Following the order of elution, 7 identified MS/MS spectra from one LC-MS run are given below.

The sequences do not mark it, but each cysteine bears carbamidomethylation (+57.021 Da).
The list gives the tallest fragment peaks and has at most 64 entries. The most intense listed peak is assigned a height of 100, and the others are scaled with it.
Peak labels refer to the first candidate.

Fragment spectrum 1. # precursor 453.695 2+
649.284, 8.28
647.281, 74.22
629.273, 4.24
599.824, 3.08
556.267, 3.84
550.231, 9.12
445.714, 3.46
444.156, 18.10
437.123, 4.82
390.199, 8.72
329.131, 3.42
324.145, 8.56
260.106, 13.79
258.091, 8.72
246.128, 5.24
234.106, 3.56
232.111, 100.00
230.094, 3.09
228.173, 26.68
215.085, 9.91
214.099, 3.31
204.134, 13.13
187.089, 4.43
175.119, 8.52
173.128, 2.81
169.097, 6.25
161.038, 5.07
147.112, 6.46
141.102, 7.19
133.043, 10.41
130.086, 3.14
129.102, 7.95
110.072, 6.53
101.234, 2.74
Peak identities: 129.102: y1-H2O, 130.086: y1-NH3, 133.043: a1, 147.112: y1, 230.094: a2, 258.091: b2, 390.199: y3, 550.231: y4
Match: CPVCDQK
Est. probability: 90%
Alternatives: nothing close
Residues whose order the peaks leave open: C1-P2, D5-Q6

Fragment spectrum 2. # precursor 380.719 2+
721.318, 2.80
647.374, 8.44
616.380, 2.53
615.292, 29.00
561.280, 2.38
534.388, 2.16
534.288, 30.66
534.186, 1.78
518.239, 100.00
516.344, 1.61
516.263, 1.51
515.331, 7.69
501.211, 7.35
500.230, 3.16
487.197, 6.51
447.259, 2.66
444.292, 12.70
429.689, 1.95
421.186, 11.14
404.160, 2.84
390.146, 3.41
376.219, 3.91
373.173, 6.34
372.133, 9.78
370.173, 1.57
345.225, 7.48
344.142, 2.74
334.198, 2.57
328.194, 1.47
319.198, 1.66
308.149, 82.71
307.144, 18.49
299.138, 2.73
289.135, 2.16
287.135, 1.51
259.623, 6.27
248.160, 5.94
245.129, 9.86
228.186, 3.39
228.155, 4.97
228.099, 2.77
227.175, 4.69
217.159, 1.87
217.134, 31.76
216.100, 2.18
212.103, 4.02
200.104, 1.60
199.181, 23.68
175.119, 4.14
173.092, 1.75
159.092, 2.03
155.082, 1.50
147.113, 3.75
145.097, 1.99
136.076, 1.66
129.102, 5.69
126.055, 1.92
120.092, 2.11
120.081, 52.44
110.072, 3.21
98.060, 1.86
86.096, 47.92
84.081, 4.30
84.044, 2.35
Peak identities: 86.096: imm L/I, 175.119: y1, 228.099: b3-H2O, 299.138: b4-H2O, 328.194: y3-NH3, 345.225: y3, 444.292: y4, 515.331: y5, 616.380: y6
Match: GSTAVGIR
Est. probability: 90%
Alternatives: nothing close
Residues whose order the peaks leave open: G1-S2, G6-I7

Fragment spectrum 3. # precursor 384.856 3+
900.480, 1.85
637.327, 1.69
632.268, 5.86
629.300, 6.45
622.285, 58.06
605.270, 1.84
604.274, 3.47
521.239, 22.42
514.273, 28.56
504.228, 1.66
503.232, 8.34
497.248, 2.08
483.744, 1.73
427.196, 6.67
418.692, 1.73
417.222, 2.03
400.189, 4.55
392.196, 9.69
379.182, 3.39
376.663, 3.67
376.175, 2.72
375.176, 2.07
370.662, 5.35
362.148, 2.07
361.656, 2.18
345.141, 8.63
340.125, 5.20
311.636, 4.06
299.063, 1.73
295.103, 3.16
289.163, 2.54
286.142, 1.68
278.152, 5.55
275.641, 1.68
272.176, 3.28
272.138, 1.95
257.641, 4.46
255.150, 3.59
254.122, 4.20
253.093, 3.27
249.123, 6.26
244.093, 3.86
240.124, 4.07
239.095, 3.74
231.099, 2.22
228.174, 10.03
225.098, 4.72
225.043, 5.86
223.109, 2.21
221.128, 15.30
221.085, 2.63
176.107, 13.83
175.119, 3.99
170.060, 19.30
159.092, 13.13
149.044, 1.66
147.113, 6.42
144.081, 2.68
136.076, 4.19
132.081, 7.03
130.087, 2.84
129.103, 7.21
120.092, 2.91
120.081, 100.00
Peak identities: 159.092: imm W, 175.119: y1, 249.123: y4-NH3 2+, 257.641: y4 2+, 272.138: y2-NH3, 272.176: a2, 289.163: y2, 379.182: prec-NH3 3+, 417.222: y3, 418.692: y7-NH3 2+, 427.196: y7 2+, 483.744: y8 2+, 497.248: y4-NH3, 514.273: y4, 629.300: y5
Match: WISHDPQNR
Est. probability: 99%
Alternatives: nothing close
Residues whose order the peaks leave open: S3-H4

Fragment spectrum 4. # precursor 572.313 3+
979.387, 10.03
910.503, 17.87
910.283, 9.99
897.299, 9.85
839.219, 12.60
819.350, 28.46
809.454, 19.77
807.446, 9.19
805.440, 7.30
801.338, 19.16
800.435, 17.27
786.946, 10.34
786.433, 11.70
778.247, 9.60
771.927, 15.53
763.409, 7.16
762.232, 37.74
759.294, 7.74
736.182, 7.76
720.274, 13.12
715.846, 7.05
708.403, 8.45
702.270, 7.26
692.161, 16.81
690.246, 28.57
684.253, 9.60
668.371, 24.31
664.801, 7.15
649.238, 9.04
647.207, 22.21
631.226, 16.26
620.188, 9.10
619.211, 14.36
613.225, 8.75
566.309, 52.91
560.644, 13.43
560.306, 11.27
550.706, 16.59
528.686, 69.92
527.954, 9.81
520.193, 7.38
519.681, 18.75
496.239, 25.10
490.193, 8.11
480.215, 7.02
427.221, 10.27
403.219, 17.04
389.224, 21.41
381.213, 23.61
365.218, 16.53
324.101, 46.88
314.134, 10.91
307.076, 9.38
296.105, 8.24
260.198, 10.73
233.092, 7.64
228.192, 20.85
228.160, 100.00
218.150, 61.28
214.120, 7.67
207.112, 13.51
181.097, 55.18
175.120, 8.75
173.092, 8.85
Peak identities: 173.092: b2, 403.219: b7 2+, 566.309: prec-H2O 3+, 668.371: b6, 708.403: y6, 763.409: y13-NH3 2+, 771.927: y13 2+, 800.435: b14 2+, 805.440: b7, 807.446: y14 2+, 809.454: y7, 910.503: y8
Match: TALRPEHTTLRPPEP
Est. probability: 99%
Alternatives: nothing close
Residues whose order the peaks leave open: L3-E6, L10-E14

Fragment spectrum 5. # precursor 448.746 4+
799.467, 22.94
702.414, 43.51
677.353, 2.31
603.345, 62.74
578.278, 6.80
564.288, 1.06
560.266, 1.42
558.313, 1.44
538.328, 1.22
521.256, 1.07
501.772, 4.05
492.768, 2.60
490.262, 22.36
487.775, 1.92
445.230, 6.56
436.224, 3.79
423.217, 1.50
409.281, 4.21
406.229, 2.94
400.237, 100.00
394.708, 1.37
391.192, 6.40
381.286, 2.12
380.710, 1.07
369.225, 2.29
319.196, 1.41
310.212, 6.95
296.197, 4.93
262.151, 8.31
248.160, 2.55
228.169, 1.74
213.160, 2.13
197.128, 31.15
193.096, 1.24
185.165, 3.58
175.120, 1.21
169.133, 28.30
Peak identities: 185.165: a2, 213.160: b2, 248.160: y2, 319.196: y3, 394.708: b7 2+, 406.229: y4, 436.224: b8-H2O 2+, 445.230: b8 2+, 492.768: b9-H2O 2+, 501.772: b9 2+, 521.256: y5, 558.313: b10 2+, 560.266: y6-H2O, 578.278: y6
Match: VLEHTAHTLLVGDSATK
Est. probability: 90%
Alternatives: nothing close
Residues whose order the peaks leave open: V1-L2, E3-H7, T16-K17

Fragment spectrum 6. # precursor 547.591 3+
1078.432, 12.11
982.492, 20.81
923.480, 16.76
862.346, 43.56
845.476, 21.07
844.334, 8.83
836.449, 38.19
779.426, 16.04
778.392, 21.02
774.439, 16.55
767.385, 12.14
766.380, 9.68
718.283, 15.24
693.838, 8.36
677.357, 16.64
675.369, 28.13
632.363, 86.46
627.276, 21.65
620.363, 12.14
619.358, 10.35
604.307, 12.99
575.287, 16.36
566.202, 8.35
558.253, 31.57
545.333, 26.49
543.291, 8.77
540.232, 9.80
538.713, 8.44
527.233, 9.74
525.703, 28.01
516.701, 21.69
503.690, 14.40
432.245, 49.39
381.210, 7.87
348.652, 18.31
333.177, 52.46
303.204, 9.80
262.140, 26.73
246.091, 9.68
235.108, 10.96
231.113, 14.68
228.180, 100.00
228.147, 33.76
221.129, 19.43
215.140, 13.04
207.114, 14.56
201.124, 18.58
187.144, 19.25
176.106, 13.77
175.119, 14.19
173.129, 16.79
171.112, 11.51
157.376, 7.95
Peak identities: 262.140: y2, 333.177: y3, 381.210: y7-H2O 2+, 432.245: y4, 540.232: b5-H2O, 545.333: y5, 558.253: b5, 632.363: y6, 718.283: b6, 779.426: y7, 836.449: y8, 844.334: b8-H2O, 862.346: b8, 923.480: y9, 1078.432: b10-H2O
Match: KGNEECSGFSLVADK
Est. probability: 99%
Alternatives: nothing close
Residues whose order the peaks leave open: K1-E5, D14-K15

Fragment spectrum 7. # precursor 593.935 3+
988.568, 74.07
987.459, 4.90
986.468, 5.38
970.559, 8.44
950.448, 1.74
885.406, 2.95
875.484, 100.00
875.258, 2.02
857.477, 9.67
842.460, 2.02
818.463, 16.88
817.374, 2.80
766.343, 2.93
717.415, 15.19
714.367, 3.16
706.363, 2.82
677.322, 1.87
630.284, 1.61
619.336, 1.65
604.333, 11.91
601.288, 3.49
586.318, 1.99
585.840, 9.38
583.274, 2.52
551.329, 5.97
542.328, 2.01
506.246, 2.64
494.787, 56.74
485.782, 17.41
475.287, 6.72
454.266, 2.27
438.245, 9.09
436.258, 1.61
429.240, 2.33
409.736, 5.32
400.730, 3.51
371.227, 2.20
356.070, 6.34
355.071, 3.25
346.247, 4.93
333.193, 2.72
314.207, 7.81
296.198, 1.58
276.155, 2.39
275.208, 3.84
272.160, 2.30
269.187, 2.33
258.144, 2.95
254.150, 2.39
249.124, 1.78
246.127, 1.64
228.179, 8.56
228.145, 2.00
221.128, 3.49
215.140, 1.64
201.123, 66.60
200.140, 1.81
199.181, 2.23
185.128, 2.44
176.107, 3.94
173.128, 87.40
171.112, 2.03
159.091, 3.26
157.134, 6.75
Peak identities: 159.091: imm W, 221.128: a2, 249.124: b2, 333.193: y2, 677.322: y5, 766.343: y12 2+, 950.448: y7
Match: FTCLNGHCISEQWK
Est. probability: 90%
Alternatives: nothing close
Residues whose order the peaks leave open: F1-T2, C3-H7, C8-I9, S10-Q12, W13-K14
Apparently also in the isolation window: SLLGTLEEAKK [z=2] - 201.123: b2, 275.208: y2, 314.207: b3, 346.247: y3, 371.227: b4, 475.287: y4, 604.333: y5, 717.415: y6, 818.463: y7, 875.484: y8, 988.568: y9

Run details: The specimen is from Equus caballus. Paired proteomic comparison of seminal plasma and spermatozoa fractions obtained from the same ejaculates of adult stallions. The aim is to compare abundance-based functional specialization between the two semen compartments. Recorded for this sample: material: spermatozoa (semen pellet). Proteolysis: trypsin. Instrument used: Q Exactive HF. Fragmentation used: HCD.